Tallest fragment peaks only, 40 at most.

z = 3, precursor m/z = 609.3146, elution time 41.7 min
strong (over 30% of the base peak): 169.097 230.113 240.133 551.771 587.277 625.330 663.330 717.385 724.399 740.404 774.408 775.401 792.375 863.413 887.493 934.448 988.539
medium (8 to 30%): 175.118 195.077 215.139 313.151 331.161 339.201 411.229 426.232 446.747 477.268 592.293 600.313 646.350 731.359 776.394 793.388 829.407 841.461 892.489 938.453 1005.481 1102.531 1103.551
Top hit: AADKPAAVPAAAEADGSSVK (prob. 0.90)
Elemental formula: C77H128N22O29 | Calculated monoisotopic mass: 1824.9218 Da | Precursor error: +0.1 ppm | Species: Cricetulus griseus | Stretches of unproven order: A1-A7, G16-K20
Fragment ions:
477.268	y5
592.293	y6
663.330	y7
792.375	y8
863.413	y9
934.448	y10
1005.481	y11
1102.531	y12
551.771	y12²⁺
625.330	b7
724.399	b8
411.229	b9²⁺
892.489	b10
446.747	b10²⁺
776.394	y17-NH3²⁺
230.113	a3
169.097	internal-PA
240.133	internal-PAA
331.161	internal-GSSV
339.201	internal-PAAV

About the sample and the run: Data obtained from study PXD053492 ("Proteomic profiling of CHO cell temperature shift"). The sample material stems from Cricetulus griseus. Experimental condition: strain: CHO-K1 (monoclonal antibody producing); material: cells; medium: SFM-II; treatment: 37 °C (no shift). The sample was digested using trypsin. Instrument = Orbitrap Eclipse; fragmentation = HCD.